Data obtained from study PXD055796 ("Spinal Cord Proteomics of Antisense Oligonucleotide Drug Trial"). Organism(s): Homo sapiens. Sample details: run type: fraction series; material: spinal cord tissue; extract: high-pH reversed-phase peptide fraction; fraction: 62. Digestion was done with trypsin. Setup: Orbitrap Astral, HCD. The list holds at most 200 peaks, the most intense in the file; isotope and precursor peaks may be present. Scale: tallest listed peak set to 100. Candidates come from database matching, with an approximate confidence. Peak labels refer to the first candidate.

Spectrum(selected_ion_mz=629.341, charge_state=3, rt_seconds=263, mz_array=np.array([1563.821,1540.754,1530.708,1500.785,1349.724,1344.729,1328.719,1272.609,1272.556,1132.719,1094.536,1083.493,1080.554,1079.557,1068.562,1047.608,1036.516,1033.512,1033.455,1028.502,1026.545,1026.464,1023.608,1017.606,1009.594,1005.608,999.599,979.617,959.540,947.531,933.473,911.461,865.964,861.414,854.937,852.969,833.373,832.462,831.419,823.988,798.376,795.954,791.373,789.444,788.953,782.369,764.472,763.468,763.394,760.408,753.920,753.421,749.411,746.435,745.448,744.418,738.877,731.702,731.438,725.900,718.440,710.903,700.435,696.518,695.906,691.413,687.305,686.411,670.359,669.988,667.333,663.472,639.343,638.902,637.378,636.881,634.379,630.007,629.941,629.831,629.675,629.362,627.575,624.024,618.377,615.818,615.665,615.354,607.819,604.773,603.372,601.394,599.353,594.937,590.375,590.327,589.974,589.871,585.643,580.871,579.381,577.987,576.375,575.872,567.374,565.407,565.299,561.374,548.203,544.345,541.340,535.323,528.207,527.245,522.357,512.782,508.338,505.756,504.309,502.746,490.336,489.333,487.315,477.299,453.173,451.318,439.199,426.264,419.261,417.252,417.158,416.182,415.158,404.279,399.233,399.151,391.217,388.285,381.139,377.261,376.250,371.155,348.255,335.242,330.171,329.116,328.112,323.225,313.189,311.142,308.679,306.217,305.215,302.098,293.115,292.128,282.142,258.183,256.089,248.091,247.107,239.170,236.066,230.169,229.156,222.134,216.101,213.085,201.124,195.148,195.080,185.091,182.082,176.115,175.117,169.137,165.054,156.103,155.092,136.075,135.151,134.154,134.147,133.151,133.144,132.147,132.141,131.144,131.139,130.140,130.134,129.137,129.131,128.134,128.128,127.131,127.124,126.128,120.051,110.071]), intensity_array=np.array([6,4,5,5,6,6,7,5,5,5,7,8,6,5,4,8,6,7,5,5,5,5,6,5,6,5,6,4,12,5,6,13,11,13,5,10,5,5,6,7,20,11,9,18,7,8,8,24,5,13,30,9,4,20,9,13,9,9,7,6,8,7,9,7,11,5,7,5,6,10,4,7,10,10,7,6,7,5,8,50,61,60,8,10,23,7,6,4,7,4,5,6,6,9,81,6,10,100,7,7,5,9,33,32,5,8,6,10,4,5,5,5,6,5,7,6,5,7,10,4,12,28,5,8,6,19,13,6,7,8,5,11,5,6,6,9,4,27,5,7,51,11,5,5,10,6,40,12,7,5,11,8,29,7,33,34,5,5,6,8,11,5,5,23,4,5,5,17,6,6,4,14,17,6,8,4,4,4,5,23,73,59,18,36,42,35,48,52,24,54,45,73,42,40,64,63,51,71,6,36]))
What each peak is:
y1 +Y 182.082
b1 +(tmtpro)-A 376.250
b2 +L 489.333
b3 +E 618.377
b4 +Q 746.435
b5^2 +K(tmtpro) 589.871
b7^2 +PD 695.906
b8^2 +D 753.421
b10^2 +AQ 852.969
y2-18 292.128
y2-17 293.115
b5-18^2 580.871
b8-18^2 744.418
a1 348.255
a4 718.440
int(DDA) 302.098
int(PDD) 328.112
int(PDDA) 399.151
int(K(tmtpro)PDD) 760.408
immonium Y 136.075
tag ion 305.215
reporter ion 126.128
reporter ion 127.124
reporter ion 127.131
reporter ion 128.128
reporter ion 128.134
reporter ion 129.131
reporter ion 129.137
reporter ion 130.134
reporter ion 130.140
reporter ion 131.139
reporter ion 131.144
reporter ion 132.141
reporter ion 132.147
reporter ion 133.144
reporter ion 133.151
reporter ion 134.147
reporter ion 134.154
reporter ion 135.151
tag ion iso1 306.217
int(PDD) iso1 329.116
b2 iso1 490.336
b5^2 iso1 590.375
Putative peptide: (tmtpro)-ALEQK(tmtpro)PDDAQY
Posterior probability: 99%
Calculated mass: 1885.0078 Da; Share of listed intensity explained: 51%; Bond coverage: 8 of 10; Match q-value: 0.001; Source protein: Protein SGT1 homolog (SUGT1, Q9Y2Z0); Protein's organism: Homo sapiens